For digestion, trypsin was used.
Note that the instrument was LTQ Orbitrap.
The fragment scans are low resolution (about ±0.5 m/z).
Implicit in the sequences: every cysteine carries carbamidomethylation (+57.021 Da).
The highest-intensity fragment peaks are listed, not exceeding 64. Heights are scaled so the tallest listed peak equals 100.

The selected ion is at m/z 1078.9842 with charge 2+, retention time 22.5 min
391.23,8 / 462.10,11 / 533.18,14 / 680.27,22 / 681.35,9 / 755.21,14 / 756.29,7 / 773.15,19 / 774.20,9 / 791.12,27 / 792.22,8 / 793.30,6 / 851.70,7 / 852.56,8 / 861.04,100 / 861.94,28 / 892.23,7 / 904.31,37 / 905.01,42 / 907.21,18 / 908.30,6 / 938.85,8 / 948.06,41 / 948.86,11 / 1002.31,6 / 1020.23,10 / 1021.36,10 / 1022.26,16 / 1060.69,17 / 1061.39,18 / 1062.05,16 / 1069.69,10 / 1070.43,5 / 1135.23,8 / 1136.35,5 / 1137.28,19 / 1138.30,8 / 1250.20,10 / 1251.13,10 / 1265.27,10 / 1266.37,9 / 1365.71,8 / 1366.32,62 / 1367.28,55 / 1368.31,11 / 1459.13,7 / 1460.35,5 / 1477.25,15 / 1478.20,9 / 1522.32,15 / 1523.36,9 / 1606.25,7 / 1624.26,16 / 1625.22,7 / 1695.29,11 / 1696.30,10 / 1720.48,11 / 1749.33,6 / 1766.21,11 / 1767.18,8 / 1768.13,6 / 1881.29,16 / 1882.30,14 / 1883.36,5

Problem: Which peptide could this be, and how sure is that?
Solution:
- DFSSPTGVTQDDGGLFAADEK [secure, 99%]

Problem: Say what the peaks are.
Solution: y4 = 462.10, y5 = 533.18, y6 = 680.27, y6 iso1 = 681.35, b8-H2O = 773.15, b8-H2O iso1 = 774.20, b8 = 791.12, b8 iso1 = 792.22, y17-H2O²⁺ = 851.70, y17²⁺ = 861.04, b9 = 892.23, y18²⁺ = 904.31, y9 = 907.21, y9 iso1 = 908.30, y19-H2O²⁺ = 938.85, y19²⁺ = 948.06, b10-H2O = 1002.31, b10 = 1020.23, y20²⁺ = 1021.36, y10 = 1022.26, precursor-H2O²⁺ = 1069.69, b11 = 1135.23, b11 iso1 = 1136.35, y11 = 1137.28, y11 iso1 = 1138.30, b12 = 1250.20, b12 iso1 = 1251.13, y12 = 1265.27, y12 iso1 = 1266.37, y13 = 1366.32, y13 iso1 = 1367.28, b15 = 1477.25, b15 iso1 = 1478.20, y15 = 1522.32, y15 iso1 = 1523.36, b16 = 1624.26, b16 iso1 = 1625.22, b17 = 1695.29, b17 iso1 = 1696.30, y17 = 1720.48

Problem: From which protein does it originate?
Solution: Outer membrane protein assembly factor BamB (bamB, A0A2P4RJT3, Ralstonia pickettii), residues 281 to 301.

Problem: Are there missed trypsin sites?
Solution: Missed cleavages: none.